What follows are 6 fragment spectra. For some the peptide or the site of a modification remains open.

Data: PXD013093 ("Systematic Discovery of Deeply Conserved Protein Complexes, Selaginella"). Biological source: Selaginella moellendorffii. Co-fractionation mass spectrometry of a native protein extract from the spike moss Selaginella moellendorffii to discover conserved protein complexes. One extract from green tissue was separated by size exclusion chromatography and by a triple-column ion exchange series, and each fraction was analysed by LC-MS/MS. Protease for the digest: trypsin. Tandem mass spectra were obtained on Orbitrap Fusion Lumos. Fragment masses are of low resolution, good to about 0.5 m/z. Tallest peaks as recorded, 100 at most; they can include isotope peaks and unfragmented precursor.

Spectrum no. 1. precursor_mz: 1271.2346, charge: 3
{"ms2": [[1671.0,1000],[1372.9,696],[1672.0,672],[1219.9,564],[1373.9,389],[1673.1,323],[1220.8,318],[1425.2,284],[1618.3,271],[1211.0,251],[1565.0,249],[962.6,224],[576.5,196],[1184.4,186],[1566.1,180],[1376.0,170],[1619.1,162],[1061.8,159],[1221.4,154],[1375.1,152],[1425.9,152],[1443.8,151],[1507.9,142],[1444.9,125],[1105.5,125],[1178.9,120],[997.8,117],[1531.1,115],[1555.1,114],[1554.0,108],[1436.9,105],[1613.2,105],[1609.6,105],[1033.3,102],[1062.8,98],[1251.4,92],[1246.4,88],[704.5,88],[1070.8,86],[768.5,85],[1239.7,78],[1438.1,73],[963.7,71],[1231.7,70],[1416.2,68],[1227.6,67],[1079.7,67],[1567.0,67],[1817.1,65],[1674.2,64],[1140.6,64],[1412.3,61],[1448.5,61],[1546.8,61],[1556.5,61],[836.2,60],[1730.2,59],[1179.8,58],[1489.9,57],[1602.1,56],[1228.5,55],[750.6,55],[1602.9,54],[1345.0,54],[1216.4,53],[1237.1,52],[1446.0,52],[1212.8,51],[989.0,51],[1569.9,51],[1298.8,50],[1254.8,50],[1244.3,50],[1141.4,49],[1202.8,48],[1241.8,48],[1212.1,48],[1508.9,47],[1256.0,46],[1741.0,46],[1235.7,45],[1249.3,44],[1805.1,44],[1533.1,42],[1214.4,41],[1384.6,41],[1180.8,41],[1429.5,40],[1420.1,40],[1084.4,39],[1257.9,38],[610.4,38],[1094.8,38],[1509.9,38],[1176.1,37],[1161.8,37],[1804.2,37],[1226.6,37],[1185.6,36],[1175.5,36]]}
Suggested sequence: ISGDDVSELHYQ[Deamidated]YYPPESQASAPDVVEEQPM[Oxidation]QQG isolated at M+1
Confidence: 45%
Competing matches: ISGDDVSELHYQYYPPESQ[Deamidated]ASAPDVVEEQPM[Oxidation]QQG isolated at M+1 (40%)
Ions assigned (top candidate):
  576.5 y5
  704.5 y6
  962.6 y8
  1061.8 y9
  1372.9 y12
  1443.8 y13
  1602.1 y15
  1817.1 y17
  1448.5 y25++
  1105.5 b19++
  1141.4 b20++
  1219.9 b22++
  1376.0 b25++
  1425.2 b26++
  1489.9 b27++
  1618.3 b29++
  1609.6 b29-H2O++
  963.7 y8 iso1
  1062.8 y9 iso1
  1373.9 y12 iso1
  1444.9 y13 iso1
  1602.9 y15 iso1

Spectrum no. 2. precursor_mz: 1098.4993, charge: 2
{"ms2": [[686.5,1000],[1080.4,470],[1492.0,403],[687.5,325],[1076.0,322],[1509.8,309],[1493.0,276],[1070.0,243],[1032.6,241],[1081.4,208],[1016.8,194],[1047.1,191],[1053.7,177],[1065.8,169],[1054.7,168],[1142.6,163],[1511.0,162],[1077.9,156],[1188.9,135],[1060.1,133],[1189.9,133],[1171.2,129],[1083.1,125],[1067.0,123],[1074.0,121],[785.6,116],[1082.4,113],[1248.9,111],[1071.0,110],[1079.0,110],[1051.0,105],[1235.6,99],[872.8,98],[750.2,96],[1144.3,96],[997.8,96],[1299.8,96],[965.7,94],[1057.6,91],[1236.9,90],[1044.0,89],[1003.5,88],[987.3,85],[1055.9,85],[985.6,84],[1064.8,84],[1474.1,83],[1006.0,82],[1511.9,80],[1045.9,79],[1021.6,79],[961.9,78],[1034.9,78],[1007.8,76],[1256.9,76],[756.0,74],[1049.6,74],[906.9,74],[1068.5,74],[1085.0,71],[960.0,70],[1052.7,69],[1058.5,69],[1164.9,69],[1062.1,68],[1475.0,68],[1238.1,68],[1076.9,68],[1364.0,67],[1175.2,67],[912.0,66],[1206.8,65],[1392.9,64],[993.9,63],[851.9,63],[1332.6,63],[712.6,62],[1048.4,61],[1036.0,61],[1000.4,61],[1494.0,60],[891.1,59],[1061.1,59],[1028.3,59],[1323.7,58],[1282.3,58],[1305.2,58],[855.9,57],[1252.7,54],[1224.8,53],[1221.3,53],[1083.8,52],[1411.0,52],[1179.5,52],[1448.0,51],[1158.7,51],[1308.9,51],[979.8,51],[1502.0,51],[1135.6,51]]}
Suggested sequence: TEEELEEFGDGSSVPQNTAR isolated at M+1
Confidence: 30%
Competing matches: none
Ions assigned:
  686.5 y6
  785.6 y7
  872.8 y8
  1016.8 y10
  1188.9 y12
  1007.8 b8
  1064.8 b9
  1236.9 b11
  1323.7 b12
  1509.8 b14
  687.5 y6 iso1
  1511.0 b14 iso1

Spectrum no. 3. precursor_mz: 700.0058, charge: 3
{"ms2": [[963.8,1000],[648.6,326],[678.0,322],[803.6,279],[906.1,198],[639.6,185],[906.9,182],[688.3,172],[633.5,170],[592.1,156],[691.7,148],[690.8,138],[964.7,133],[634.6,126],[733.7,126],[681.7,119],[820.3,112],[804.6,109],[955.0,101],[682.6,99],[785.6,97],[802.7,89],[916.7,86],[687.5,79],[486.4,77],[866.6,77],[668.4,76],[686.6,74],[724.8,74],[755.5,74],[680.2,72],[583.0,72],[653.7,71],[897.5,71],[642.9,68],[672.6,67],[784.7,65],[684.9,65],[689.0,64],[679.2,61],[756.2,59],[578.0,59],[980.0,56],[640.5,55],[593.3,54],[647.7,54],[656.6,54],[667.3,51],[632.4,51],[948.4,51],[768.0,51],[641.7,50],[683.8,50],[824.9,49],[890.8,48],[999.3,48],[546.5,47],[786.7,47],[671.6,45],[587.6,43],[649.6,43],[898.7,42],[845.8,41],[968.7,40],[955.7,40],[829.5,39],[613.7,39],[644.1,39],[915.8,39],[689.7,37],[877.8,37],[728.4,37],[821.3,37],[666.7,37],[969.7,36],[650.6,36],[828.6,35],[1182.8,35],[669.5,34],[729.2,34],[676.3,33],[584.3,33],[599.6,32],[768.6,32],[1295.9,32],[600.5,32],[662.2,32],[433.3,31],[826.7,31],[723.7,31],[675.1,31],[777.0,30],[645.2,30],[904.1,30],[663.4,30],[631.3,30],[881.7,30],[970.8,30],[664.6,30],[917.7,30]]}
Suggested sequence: TADGDEGGTHQLIVASINN[Deamidated]GK
Confidence: 75%
Competing matches: TADGDEGGTHQLIVASIN[Deamidated]NGK (25%)
Too few site-determining ions to place the modification firmly.
Ions assigned (top candidate):
  433.3 y4
  546.5 y5
  633.5 y6
  803.6 y8
  916.7 y9
  820.3 y16++
  906.1 y18++
  963.8 y19++
  1182.8 b12
  592.1 b12++
  1295.9 b13
  733.7 b15++
  785.6 y8-H2O
  786.7 y8-H2O iso1
  917.7 y9 iso1

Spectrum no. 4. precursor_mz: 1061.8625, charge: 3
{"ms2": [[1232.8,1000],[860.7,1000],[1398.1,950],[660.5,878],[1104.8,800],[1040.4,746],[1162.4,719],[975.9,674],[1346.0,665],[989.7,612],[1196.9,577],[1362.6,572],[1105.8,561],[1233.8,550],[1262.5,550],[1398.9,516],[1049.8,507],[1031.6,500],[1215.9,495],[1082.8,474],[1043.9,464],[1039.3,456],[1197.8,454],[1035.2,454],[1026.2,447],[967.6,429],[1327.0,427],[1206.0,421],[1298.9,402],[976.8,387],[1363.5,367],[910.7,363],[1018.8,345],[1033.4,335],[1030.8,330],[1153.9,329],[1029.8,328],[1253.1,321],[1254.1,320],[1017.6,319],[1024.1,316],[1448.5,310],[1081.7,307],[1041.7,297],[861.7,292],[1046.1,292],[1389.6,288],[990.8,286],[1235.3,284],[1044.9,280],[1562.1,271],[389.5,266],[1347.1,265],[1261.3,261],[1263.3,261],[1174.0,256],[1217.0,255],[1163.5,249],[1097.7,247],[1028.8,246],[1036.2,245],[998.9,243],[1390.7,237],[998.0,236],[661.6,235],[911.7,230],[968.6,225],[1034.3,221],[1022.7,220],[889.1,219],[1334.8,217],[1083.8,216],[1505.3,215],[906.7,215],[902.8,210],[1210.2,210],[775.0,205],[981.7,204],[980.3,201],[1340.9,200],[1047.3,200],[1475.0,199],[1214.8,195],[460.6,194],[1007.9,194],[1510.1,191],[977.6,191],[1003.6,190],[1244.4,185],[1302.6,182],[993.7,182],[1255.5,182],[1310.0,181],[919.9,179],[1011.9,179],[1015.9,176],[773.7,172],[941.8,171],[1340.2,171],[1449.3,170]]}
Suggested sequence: FAANLM[Oxidation]TPYKPAAASASELQ[Deamidated]DESIEAATLR
Confidence: 55%
Competing matches: FAAN[Deamidated]LM[Oxidation]TPYKPAAASASELQDESIEAATLR (25%); FAANLM[Oxidation]TPYKPAAASASELQDESIEAATLR isolated at M+1 (10%)
The extra dalton could be deamidation or an isotope peak.
Ions assigned (top candidate):
  389.5 y3
  460.6 y4
  660.5 y6
  773.7 y7
  860.7 y8
  989.7 y9
  1104.8 y10
  1233.8 y11
  1210.2 y23++
  919.9 b18++
  1505.3 b29++
  1510.1 y29-H2O++
  1232.8 b11-H2O
  1389.6 b27-H2O++
  1153.9 b10 or b22-H2O++
  861.7 y8 iso1
  990.8 y9 iso1
  1105.8 y10 iso1

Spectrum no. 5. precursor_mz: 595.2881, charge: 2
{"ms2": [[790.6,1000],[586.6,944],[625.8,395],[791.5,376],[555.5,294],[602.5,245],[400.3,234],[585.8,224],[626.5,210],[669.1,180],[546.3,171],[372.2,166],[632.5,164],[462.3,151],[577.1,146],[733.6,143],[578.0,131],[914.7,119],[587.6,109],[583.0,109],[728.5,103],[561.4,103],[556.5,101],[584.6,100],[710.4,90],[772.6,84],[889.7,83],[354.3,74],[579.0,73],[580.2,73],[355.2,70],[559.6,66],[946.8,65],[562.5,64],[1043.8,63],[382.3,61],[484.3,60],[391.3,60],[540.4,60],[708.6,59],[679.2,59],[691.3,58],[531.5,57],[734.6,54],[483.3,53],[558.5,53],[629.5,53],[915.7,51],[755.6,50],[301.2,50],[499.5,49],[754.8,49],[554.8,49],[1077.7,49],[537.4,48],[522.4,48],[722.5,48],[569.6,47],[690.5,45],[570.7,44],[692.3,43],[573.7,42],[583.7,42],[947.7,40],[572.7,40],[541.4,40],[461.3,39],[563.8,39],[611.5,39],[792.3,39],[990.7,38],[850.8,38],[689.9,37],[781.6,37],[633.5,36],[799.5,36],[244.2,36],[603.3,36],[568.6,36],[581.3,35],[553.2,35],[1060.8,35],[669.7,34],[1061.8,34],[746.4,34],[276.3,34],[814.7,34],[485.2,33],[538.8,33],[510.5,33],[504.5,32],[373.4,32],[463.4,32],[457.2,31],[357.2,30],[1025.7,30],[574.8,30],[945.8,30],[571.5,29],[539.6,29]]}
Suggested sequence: AGN[Deamidated]GVGTAVADEK
Confidence: 98%
Competing matches: none
Molecular formula: C48H80N14O21; Share of listed intensity explained: 47%; Bond coverage: 9 of 12
Ions assigned:
  276.3 y2
  391.3 y3
  462.3 y4
  561.4 y5
  632.5 y6
  733.6 y7
  790.6 y8
  889.7 y9
  244.2 b3
  301.2 b4
  400.3 b5
  558.5 b7
  629.5 b8
  728.5 b9
  799.5 b10
  914.7 b11
  772.6 y8-H2O
  382.3 b5-H2O
  540.4 b7-H2O
  611.5 b8-H2O
  710.4 b9-H2O
  781.6 b10-H2O
  372.2 a5
  586.6 prec-H2O++
  463.4 y4 iso1
  633.5 y6 iso1
  734.6 y7 iso1
  791.5 y8 iso1
  915.7 b11 iso1

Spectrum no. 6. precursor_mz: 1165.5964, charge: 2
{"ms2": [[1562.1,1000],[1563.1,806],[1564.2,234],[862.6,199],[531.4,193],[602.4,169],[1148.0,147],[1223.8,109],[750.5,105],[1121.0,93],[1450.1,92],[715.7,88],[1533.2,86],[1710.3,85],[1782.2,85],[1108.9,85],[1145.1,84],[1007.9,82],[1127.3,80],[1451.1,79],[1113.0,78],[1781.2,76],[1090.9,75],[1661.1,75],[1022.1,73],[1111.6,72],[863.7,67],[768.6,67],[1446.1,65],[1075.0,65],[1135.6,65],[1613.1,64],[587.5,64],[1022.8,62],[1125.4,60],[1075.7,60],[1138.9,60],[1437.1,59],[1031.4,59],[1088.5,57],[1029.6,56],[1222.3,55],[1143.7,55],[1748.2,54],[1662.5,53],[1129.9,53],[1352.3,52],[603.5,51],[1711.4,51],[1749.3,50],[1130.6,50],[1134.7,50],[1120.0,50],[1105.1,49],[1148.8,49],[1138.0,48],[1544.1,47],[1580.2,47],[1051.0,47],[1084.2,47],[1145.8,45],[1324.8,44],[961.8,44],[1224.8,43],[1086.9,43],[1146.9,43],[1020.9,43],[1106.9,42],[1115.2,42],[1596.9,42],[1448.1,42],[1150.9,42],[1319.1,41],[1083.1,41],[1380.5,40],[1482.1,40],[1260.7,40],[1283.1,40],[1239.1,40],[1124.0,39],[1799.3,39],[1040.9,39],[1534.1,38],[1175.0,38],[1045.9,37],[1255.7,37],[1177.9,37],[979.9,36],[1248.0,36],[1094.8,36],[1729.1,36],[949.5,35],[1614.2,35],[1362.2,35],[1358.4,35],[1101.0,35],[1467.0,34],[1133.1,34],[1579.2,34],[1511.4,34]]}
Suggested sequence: FTLGYSVPLQDFVFLAPDGSR isolated at M+1
Confidence: 99%
Competing matches: none
Molecular formula: C110H161N25O31; Share of listed intensity explained: 44%; Bond coverage: 10 of 20
Ions assigned:
  531.4 y5
  602.4 y6
  715.7 y7
  862.6 y8
  961.8 y9
  1108.9 y10
  1223.8 y11
  1562.1 y14
  1661.1 y15
  1748.2 y16
  768.6 b7
  1106.9 b10
  1799.3 b16
  750.5 b7-H2O
  1781.2 b16-H2O
  603.5 y6 iso1
  863.7 y8 iso1
  1224.8 y11 iso1
  1563.1 y14 iso1
  1749.3 y16 iso1
  1782.2 b16-H2O iso1